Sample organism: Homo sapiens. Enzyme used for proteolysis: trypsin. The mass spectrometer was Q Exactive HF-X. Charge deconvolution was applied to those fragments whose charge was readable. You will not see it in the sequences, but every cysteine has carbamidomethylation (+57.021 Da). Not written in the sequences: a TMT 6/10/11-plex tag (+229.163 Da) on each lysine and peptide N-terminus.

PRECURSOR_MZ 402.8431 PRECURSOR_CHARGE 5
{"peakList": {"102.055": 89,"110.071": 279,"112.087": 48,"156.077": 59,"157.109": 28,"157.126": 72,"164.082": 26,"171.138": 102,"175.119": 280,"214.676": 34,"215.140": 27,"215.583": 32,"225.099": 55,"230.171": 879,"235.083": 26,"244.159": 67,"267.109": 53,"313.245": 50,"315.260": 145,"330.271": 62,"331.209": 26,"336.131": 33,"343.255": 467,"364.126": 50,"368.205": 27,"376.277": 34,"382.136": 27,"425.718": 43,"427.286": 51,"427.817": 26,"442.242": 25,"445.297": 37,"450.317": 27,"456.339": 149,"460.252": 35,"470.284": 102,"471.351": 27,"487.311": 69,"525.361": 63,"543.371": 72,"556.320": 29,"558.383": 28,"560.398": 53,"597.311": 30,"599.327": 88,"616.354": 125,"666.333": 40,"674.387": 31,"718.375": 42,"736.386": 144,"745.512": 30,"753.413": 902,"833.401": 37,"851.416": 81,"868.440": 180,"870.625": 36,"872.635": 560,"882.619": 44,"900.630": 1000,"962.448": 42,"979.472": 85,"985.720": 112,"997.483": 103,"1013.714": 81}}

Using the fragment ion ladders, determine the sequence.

Precursor record: m/z 402.8431 | charge 5+ | neutral mass 2009.179 Da.

y series read C-terminus first; origin at water plus a proton (19.018):
y1 175.119: +156.101 = R
y? 487.311: +312.192 = tentatively R + R
y? 616.354: +129.043 = E
y? 753.413: +137.059 = H
y? 868.440: +115.027 = tentatively D
y? 997.483: +129.043 = E
Subtracting the last y ion from MH+: 1012.70 = residues not identified by this step

b series (read from the N-terminus; start 1.007, a proton):
b1 343.255: +342.248 = L/I with the terminal +229.16
b2 456.339: +113.084 = L/I
b3 543.371: +87.032 = S
b4 900.630: +357.259 = K(+229.16)
b5 1013.714: +113.084 = L/I

So far the sequence reads LLSKLE(115.027 Da)HE(312.192 Da)R, with masses in place of the unread parts. L = Leu or Ile.

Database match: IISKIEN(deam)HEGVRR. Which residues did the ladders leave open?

N(deam) accounts for the 115.027 gap (calc. 115.027).
GVR accounts for the 312.192 gap (calc. 312.191).
Its calculated mass is 2009.179 Da, and the precursor gives 2009.179.

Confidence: 0.99
Identified fragments: imm E 102.055, imm H 110.071, imm R-NH3 112.087, y(1)-H2O 157.109, y(1) 175.119, tag ion 230.171, y(4)²⁺ 244.159, internal-HE 267.109, a(1) 315.260, b(1) 343.255, internal-EN(deam)H-H2O 364.126, y(6)-H2O²⁺ 368.205, internal-EN(deam)H 382.136, y(7)-H2O²⁺ 425.718, internal-SK-H2O 427.286, internal-EGVR 442.242, internal-SK 445.297, b(2) 456.339, y(4)-NH3 470.284, internal-KI 471.351, y(4) 487.311, b(3)-H2O 525.361, b(3) 543.371, internal-ISK 558.383, y(5)-NH3 599.327, y(5) 616.354, y(6)-NH3 736.386, y(6) 753.413, y(7)-NH3 851.416, y(7) 868.440, a(4) 872.635, b(4)-H2O 882.619, b(4) 900.630, y(8)-H2O 979.472, a(5) 985.720, y(8) 997.483, b(5) 1013.714